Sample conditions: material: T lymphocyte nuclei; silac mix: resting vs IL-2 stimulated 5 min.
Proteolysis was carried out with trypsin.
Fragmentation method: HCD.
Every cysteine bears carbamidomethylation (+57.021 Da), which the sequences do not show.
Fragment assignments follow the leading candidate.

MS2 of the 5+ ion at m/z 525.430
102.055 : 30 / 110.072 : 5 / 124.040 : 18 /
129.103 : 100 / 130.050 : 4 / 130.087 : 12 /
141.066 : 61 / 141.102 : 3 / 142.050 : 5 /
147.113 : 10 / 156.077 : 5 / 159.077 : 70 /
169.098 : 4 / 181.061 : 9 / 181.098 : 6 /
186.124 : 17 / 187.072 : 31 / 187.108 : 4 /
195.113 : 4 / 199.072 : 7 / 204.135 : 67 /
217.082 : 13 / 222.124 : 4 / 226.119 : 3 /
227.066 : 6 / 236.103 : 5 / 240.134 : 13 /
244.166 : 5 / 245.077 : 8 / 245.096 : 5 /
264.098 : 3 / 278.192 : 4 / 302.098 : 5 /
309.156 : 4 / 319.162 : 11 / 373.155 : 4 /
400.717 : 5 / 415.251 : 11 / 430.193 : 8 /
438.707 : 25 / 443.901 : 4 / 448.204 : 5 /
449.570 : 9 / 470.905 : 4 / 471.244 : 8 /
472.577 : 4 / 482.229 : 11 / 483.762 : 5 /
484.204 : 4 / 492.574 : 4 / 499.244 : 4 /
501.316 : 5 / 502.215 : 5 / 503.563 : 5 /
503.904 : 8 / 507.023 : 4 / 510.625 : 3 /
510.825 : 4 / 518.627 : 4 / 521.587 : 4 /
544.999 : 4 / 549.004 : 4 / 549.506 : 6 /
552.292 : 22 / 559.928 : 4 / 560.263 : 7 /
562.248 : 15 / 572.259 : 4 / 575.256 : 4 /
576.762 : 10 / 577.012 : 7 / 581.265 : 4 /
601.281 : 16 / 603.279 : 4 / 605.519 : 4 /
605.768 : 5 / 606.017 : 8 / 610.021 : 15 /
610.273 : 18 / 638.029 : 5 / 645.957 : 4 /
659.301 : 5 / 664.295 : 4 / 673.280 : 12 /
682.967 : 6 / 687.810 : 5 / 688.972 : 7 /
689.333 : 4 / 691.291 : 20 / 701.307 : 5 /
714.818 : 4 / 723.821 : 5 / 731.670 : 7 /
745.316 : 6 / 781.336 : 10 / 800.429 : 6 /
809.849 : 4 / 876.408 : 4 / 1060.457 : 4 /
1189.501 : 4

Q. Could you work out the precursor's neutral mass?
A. 2622.114 Da, which is the difference m/z − 1.00728 multiplied by 5.

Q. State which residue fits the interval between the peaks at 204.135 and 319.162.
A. The separation is 115.027, consistent with aspartate (D) at residue mass 115.027.

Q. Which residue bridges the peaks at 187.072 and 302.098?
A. The gap amounts to 115.026; the matching residue is aspartate (D) at residue mass 115.027.

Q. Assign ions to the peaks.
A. 147.11: y1 +K, 204.14: y2 +G, 319.16: y3 +D, 448.20: y4 +E, 562.25: y5 +N, 691.29: y6 +E, 876.41: y8 +GK, 438.71: y8²⁺, 575.26: y11²⁺ +TGD, 521.59: y14³⁺ +RKE, 559.93: y15³⁺ +D, 645.96: y17³⁺ +EE, 688.97: y18³⁺ +E, 731.67: y19³⁺ +K, 187.07: b2 +GE, 302.10: b3 +D, 129.10: y1-H2O, 130.09: y1-NH3, 186.12: y2-H2O, 187.11: y2-NH3, 430.19: y4-H2O, 673.28: y6-H2O, 664.30: b11-H2O²⁺, 159.08: a2, 502.22: int EDEK, 102.06: E immonium, 560.26: y15³⁺ isotope

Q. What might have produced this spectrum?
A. GEDEKEEEDRKETGDGKENEDGK
How sure: 99%
Lower-ranked matches: n/a

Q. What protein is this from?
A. High mobility group nucleosome-binding domain-containing protein 5 (HMGN5, P82970), residues 193 to 215.

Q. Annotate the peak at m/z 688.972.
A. The m/z 688.972 peak is y18³⁺, meaning the last 18 residues (EEEDRKETGDGKENEDGK), charge 3+.

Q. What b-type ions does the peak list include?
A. b2 and b3.

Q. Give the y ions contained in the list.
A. y1, y2, y3, y4, y5, y6, y8, y11, y14, y15, y17, y18 and y19.